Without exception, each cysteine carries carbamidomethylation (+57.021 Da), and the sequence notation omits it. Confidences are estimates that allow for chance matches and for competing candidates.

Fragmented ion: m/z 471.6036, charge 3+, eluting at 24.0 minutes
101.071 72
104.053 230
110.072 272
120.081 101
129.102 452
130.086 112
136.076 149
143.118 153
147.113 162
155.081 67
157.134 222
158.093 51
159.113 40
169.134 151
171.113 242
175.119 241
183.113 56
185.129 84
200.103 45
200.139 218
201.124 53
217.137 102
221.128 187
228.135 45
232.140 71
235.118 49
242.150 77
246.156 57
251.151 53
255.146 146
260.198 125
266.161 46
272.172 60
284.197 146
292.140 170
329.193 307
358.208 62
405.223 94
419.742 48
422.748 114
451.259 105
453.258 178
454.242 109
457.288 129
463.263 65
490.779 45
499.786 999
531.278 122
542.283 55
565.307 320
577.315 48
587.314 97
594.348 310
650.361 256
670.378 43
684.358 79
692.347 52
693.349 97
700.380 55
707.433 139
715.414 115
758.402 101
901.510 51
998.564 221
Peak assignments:
mz,ion
175.119,y1
232.140,y2
329.193,y3
457.288,y4
594.348,y5
707.433,y6
422.748,y7 2+
901.510,y8
451.259,y8 2+
998.564,y9
499.786,y9 2+
565.307,y10 2+
650.361,y12 2+
171.113,b2
284.197,b3
158.093,y1-NH3
577.315,y5-NH3
143.118,a2
155.081,internal PG
251.151,internal HI
266.161,internal HK
292.140,internal PGH
405.223,internal PGHI
542.283,internal PGHIH
670.378,internal PGHIHK
104.053,imm M
110.072,imm H
Ranked matches: {"IGIMPGHIHKPGR": "99%"}
Calculated monoisotopic mass: 1411.7871 Da | Mass error: +1.4 ppm | Matched intensity: 55% | Backbone bonds with an ion: 12 of 12 | Order not fixed by the main ion series: none

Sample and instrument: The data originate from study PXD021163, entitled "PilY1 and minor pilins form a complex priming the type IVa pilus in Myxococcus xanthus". Organism of origin: Myxococcus xanthus DK 1622. Sample details: strain: DK1622 derivative. Digested with trypsin. Data were collected on Q Exactive.